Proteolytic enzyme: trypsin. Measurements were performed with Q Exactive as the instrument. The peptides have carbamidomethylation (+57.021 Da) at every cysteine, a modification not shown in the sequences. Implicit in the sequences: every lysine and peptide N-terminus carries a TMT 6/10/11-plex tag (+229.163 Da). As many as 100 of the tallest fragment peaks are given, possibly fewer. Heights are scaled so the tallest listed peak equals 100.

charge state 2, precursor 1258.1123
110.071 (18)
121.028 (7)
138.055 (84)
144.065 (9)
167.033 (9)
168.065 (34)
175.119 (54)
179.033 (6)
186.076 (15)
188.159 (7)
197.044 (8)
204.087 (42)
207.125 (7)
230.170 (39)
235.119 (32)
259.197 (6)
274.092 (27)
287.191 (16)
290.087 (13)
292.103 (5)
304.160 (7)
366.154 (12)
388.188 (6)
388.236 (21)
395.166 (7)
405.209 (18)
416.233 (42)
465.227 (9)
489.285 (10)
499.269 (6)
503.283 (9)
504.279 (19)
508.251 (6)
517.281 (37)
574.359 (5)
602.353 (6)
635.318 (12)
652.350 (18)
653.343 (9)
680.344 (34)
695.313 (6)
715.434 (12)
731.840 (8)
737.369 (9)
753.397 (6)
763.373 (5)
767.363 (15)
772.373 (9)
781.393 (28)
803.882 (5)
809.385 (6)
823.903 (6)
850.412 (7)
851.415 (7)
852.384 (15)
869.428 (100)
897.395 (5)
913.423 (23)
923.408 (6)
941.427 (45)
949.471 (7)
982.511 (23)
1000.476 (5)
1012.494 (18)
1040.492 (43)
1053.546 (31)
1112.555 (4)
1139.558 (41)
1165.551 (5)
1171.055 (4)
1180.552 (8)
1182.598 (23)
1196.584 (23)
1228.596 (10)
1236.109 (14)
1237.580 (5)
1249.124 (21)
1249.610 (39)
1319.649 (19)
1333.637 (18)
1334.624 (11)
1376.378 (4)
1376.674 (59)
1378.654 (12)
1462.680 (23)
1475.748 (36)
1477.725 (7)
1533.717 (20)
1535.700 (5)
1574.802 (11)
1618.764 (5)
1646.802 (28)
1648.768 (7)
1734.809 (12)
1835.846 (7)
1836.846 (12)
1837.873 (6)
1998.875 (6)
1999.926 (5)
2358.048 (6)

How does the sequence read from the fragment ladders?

Given a precursor m/z of 1258.1123 and a charge of 2+, the neutral mass equals 2514.210 Da.

y series, C-terminal end first, starting from the mass of water plus a proton (19.018):
y1 175.119: +156.101 = R
y2 304.160: +129.041 = E
y3 405.209: +101.049 = T
y4 504.279: +99.070 = V
y5 635.318: +131.039 = M
y6 772.373: +137.055 = H
y7 869.428: +97.055 = P
y8 982.511: +113.083 = L/I
y9 1053.546: +71.035 = A
y10 1182.598: +129.052 = E
y11 1319.649: +137.051 = H
y12 1376.674: +57.025 = G
y13 1475.748: +99.074 = V
y14 1574.802: +99.054 = V
Difference between MH+ and the last y ion: 940.42 = a gap, not read here

The b ions, taken from the N-terminus, build up from a proton (1.007):
b1 287.191: +286.184 = G with the terminal +229.16
b2 416.233: +129.042 = E
b3 517.281: +101.048 = T
b4 680.344: +163.063 = Y
b5 781.393: +101.049 = T
b6 941.427: +160.034 = C(+57.02)
b7 1040.492: +99.065 = V
b8 1139.558: +99.066 = V
b9 1196.584: +57.026 = G
b10 1333.637: +137.053 = H
b11 1462.680: +129.043 = E
b12 1533.717: +71.037 = A
b13 1646.802: +113.085 = L/I

The spectrum is assigned to GETYTCVVGHEALPHMVTER, calculated mass 2514.220 Da. The mass differences alone cannot distinguish L from I.

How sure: 99%
Fragment ions:
110.071  imm. H
175.119  y1
207.125  int. PH-CO
230.170  whole tag
235.119  int. PH
259.197  a1
287.191  b1
304.160  y2
388.236  a2
395.166  int. GHEA
405.209  y3
416.233  b2
465.227  int. PHMV
489.285  a3
499.269  b3-H2O
504.279  y4
517.281  b3
635.318  y5
652.350  a4
680.344  b4
695.313  int. PHMVTE
731.840  b11²⁺
753.397  a5
763.373  b5-H2O
767.363  b12²⁺
772.373  y6
781.393  b5
823.903  b13²⁺
851.415  y7-H2O
869.428  y7
913.423  a6
923.408  b6-H2O
941.427  b6
982.511  y8
1012.494  a7
1040.492  b7
1053.546  y9
1139.558  b8
1171.055  b19²⁺
1182.598  y10
1196.584  b9
1249.610  p-NH3²⁺
1319.649  y11
1333.637  b10
1376.674  y12
1462.680  b11
1475.748  y13
1533.717  b12
1574.802  y14
1646.802  b13